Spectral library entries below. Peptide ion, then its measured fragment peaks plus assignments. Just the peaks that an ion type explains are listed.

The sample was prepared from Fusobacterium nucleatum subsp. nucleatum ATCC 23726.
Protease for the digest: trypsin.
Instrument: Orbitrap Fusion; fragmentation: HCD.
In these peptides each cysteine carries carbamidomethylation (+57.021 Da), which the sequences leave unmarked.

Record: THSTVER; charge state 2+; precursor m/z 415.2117
m/z:110.071, h:650, label:imm. H
m/z:112.087, h:40, label:imm. R-17
m/z:158.093, h:79, label:y1-17
m/z:171.077, h:28, label:int(ST-18)
m/z:175.119, h:476, label:y1
m/z:189.087, h:55, label:int(ST)
m/z:197.103, h:39, label:int(HS-28)
m/z:201.124, h:43, label:int(TV)
m/z:207.088, h:44, label:int(HS-18)
m/z:211.119, h:95, label:a2
m/z:221.104, h:99, label:b2-18
m/z:225.099, h:139, label:int(HS)
m/z:229.119, h:80, label:int(VE)
m/z:239.114, h:483, label:b2
m/z:244.130, h:27, label:y4-17^2
m/z:270.146, h:113, label:int(STV-18)
m/z:287.136, h:150, label:y2-17
m/z:288.156, h:26, label:int(STV)
m/z:304.162, h:54, label:y2
m/z:326.146, h:30, label:b3
m/z:355.684, h:148, label:y6-18^2
m/z:364.689, h:106, label:y6^2
m/z:386.205, h:54, label:y3-17
m/z:403.231, h:60, label:y3
m/z:504.279, h:193, label:y4
m/z:573.300, h:99, label:y5-18
m/z:574.290, h:29, label:y5-17
m/z:591.311, h:999, label:y5
m/z:728.371, h:26, label:y6
Confidence in the match: 0.99

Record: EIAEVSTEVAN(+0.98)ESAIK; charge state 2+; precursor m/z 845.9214
m/z:147.113, h:208, label:y1
m/z:173.092, h:108, label:int(AE-28)
m/z:185.129, h:96, label:int(IA)
m/z:201.087, h:873, label:int(AE)
m/z:201.124, h:92, label:int(EV-28)
m/z:215.139, h:999, label:a2
m/z:217.082, h:66, label:int(ES)
m/z:225.124, h:138, label:b2-18
m/z:229.119, h:126, label:int(EV)
m/z:231.098, h:58, label:int(TE)
m/z:243.134, h:424, label:b2
m/z:260.197, h:197, label:y2
m/z:270.109, h:55, label:int(ESA-18)
m/z:272.161, h:62, label:int(SAI)
m/z:288.119, h:81, label:int(ESA)
m/z:296.161, h:464, label:b3-18
m/z:300.119, h:69, label:int(STE-18)
m/z:300.156, h:252, label:int(AEV)
m/z:314.172, h:314, label:b3
m/z:318.130, h:77, label:int(STE)
m/z:330.167, h:54, label:int(TEV)
m/z:331.235, h:125, label:y3
m/z:403.147, h:109, label:int(AN(+0.98)ES)
m/z:415.219, h:67, label:a4
m/z:417.199, h:97, label:int(EVST)
m/z:418.267, h:399, label:y4
m/z:425.204, h:206, label:b4-18
m/z:443.215, h:316, label:b4
m/z:524.272, h:78, label:b5-18
m/z:529.299, h:65, label:y5-18
m/z:542.284, h:54, label:b5
m/z:547.310, h:565, label:y5
m/z:662.337, h:691, label:y6
m/z:733.375, h:530, label:y7
m/z:832.444, h:318, label:y8
m/z:961.486, h:194, label:y9
m/z:1062.534, h:226, label:y10
m/z:1131.555, h:79, label:y11-18
m/z:1149.565, h:635, label:y11
m/z:1248.635, h:210, label:y12
m/z:1377.679, h:58, label:y13
m/z:1448.717, h:67, label:y14
m/z:1449.718, h:69, label:y14+i
m/z:1450.719, h:98, label:y14+2i
Confidence in the match: 0.99

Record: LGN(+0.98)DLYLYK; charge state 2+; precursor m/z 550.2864
m/z:129.102, h:319, label:y1-18
m/z:130.086, h:180, label:y1-17
m/z:136.076, h:999, label:imm. Y
m/z:143.118, h:230, label:a2
m/z:147.113, h:458, label:y1
m/z:171.113, h:224, label:b2
m/z:288.083, h:114, label:int(GN(+0.98)D)
m/z:292.166, h:62, label:y2-18
m/z:310.177, h:380, label:y2
m/z:344.146, h:181, label:int(N(+0.98)DL)
m/z:373.172, h:105, label:a4
m/z:390.240, h:66, label:int(LYL)
m/z:392.183, h:86, label:int(DLY)
m/z:401.168, h:159, label:b4
m/z:423.261, h:283, label:y3
m/z:507.210, h:123, label:int(N(+0.98)DLY)
m/z:586.325, h:201, label:y4
m/z:649.320, h:87, label:a6
m/z:677.315, h:81, label:b6
m/z:699.409, h:132, label:y5
m/z:814.435, h:97, label:y6
m/z:929.463, h:97, label:y7
m/z:986.484, h:338, label:y8
Confidence in the match: 0.99